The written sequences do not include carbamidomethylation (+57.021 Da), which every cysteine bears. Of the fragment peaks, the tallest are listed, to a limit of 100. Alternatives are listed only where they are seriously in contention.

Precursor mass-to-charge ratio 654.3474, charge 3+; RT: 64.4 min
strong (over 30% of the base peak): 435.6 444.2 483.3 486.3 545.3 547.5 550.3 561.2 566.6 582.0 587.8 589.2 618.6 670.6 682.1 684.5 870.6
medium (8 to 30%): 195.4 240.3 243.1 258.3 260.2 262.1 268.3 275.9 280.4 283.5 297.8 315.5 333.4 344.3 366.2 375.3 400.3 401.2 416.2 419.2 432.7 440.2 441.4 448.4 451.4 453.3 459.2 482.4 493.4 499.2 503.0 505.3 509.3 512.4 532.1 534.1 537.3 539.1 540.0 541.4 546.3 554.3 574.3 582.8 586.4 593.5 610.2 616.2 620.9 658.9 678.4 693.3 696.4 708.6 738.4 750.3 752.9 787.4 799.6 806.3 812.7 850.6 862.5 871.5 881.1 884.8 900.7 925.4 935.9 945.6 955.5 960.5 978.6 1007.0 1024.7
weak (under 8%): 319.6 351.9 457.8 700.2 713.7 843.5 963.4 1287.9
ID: ISPFEEKM(ox)IAEAIPELK - firm, 99%
PTMs: oxidation on M8
Elemental formula: C89H145N19O28S
Calculated mass: 1960.0227 Da
Intensity explained: 31%
Backbone bonds with an ion: 9 of 16
Neutral mass: 1960.020 Da
Stretches of unproven order: I1-S2, P3-E5, E6-K7, M8-I9, P14-E15, L16-K17
Annotated peaks: 260.2 y2; 400.3 y7^2+; 416.2 b7^2+; 435.6 y8^2+; 486.3 y4; 574.3 b5; 582.0 b10^2+; 587.8 y15^3+; 670.6 y6; 682.1 b12^2+; 738.4 b13^2+; 799.6 y7; 870.6 y8; 871.5 y8 iso1; 881.1 y15^2+; 960.5 b8-18

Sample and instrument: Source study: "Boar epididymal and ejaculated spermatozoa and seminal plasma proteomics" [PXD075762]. Sample: Sus scrofa domesticus. The study characterises the proteomes of boar epididymal spermatozoa, ejaculated spermatozoa and seminal plasma to identify seminal plasma proteins bound to ejaculated sperm. Pooled samples from several boars were separated by SDS-PAGE into 20 gel bands each, and each band was analysed by nanoLC-MS/MS, in technical triplicate for the sperm samples. The protease here was trypsin. Spectra were acquired by CID fragmentation; the instrument was LTQ Orbitrap Velos. Fragment masses are of low resolution, good to about 0.5 m/z.